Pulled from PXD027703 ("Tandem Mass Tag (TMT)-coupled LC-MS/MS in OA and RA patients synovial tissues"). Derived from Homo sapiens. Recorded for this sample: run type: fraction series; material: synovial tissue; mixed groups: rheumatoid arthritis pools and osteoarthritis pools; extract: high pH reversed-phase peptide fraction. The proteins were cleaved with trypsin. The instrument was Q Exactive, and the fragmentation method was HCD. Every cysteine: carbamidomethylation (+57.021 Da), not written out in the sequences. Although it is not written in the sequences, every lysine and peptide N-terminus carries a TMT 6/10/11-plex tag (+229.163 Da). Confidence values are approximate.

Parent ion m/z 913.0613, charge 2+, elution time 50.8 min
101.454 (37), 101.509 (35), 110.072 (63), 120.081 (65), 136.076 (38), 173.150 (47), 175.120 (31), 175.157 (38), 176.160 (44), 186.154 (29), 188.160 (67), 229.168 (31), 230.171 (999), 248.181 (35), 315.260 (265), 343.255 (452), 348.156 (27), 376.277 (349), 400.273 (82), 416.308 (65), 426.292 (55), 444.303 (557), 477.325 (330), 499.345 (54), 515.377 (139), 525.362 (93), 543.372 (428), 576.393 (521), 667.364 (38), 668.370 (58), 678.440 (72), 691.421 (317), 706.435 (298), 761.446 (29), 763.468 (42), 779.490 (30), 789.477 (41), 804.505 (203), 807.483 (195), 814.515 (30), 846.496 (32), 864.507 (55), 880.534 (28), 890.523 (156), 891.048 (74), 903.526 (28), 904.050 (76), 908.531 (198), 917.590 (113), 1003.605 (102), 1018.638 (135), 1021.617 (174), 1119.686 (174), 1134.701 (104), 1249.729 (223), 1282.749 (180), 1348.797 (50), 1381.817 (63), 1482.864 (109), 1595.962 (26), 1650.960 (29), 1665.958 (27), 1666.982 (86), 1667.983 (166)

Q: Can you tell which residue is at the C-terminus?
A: Lysine (K)

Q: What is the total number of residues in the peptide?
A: Residues: 12.

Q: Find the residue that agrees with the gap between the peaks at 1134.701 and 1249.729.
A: A difference of 115.028 is observed; it matches aspartate (D), residue mass 115.027.

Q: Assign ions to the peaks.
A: 376.277 y1 | 477.325 y2 | 576.393 y3 | 691.421 y4 | 804.505 y5 | 917.590 y6 | 1018.638 y7 | 1119.686 y8 | 1282.749 y9 | 1381.817 y10 | 1482.864 y11 | 343.255 b1 | 444.303 b2 | 543.372 b3 | 706.435 b4 | 807.483 b5 | 908.531 b6 | 1021.617 b7 | 1134.701 b8 | 1249.729 b9 | 1348.797 b10 | 426.292 b2-H2O | 525.362 b3-H2O | 789.477 b5-H2O | 890.523 b6-H2O | 1003.605 b7-H2O | 315.260 a1 | 416.308 a2 | 515.377 a3 | 678.440 a4 | 779.490 a5 | 880.534 a6 | 904.050 parent-H2O^2 | 136.076 Y immonium | 230.171 tag ion

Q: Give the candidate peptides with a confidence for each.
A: LTVYTTLIDVTK
Probability correct: 99%

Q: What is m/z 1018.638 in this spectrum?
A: The identity of the m/z 1018.638 peak is y7: the last 7 residues (TLIDVTK), charge 1+.

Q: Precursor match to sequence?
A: Calculated m/z: 913.0580; error: +3.6 ppm.

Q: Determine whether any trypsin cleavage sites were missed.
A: No site was missed.

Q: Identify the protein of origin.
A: Acid ceramidase (ASAH1, Q13510), residues 367 to 378.